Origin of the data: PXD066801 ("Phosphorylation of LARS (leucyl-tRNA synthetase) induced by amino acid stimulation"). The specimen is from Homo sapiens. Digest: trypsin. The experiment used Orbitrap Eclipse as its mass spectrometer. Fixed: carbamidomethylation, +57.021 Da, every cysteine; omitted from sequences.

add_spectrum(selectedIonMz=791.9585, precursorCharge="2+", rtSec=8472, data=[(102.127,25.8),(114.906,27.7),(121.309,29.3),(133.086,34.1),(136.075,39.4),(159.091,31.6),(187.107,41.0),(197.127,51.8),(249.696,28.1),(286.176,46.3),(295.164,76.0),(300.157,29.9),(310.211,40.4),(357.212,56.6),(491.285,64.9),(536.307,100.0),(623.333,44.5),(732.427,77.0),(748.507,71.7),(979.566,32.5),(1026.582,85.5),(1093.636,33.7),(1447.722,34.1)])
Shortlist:
  SVVALSPPDLLPVLY (prob. 90%)
Modified residues: none
Chemical formula: C76H123N15O21
Calculated mass: 1581.9018 Da
Share of listed intensity explained: 50%
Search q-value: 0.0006
Species: Homo sapiens
Neutral mass: 1581.902 Da
Annotated peaks:
136.08: Y immonium
187.11: b2
286.18: b3
295.16: y2
310.21: int. LPV
357.21: b4
491.29: y4
536.31: int. PPDLL
1026.58: y9